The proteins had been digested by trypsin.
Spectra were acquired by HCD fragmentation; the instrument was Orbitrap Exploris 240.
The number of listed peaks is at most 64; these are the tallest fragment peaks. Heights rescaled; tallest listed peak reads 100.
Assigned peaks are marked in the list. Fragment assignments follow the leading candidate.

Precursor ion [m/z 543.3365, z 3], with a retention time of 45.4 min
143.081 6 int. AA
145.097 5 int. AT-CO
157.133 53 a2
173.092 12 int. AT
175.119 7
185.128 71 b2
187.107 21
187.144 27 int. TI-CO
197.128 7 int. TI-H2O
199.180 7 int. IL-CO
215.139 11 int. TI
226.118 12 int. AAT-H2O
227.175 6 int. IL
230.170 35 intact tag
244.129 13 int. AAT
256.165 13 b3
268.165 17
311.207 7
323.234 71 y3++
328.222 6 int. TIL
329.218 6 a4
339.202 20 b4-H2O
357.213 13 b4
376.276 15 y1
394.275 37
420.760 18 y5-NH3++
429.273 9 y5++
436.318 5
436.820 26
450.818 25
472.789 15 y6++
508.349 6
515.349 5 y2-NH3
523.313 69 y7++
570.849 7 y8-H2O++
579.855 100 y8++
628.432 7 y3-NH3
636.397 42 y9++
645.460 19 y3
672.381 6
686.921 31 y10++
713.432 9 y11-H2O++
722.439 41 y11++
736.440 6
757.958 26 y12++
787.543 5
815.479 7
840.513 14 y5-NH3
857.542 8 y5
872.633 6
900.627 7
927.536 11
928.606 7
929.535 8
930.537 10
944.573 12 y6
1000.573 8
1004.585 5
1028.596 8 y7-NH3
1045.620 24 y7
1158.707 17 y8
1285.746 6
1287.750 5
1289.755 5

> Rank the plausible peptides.
1. IAATILTSPDLRK(tmt)	0.99